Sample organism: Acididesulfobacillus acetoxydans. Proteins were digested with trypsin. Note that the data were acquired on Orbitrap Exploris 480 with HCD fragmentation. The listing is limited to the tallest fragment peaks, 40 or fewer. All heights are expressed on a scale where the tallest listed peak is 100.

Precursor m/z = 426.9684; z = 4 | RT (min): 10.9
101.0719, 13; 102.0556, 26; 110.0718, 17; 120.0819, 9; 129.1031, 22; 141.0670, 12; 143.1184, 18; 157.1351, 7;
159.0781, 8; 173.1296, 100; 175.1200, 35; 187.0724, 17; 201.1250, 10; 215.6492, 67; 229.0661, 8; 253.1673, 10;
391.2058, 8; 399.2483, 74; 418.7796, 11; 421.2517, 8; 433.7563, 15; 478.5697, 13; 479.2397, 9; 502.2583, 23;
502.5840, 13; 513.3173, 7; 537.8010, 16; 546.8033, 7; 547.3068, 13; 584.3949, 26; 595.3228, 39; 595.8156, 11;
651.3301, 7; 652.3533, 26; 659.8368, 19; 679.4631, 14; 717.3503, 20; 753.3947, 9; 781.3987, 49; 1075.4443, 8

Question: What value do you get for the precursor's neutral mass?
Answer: Applying (m/z − 1.00728) × 4 yields 1703.844 Da.

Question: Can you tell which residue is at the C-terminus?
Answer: Arginine, R.

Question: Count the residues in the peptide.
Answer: The peptide is 15 residues long.

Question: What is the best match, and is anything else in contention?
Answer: TVADEDAHHLADVRR
Match probability: 99%

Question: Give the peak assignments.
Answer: imm(E) (102.0556), imm(H) (110.0718), int AD-CO (159.0781), a(2) (173.1296), y(1) (175.1200), int AD (187.0724), b(2) (201.1250), y(3)²⁺ (215.6492), y(7)²⁺ (433.7563), y(12)³⁺ (478.5697), y(9)²⁺ (537.8010), y(10)²⁺ (595.3228), y(11)-NH3²⁺ (651.3301), y(11)²⁺ (659.8368), y(12)²⁺ (717.3503)

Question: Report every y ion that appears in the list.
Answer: y1, y3, y7, y9, y10, y11 and y12.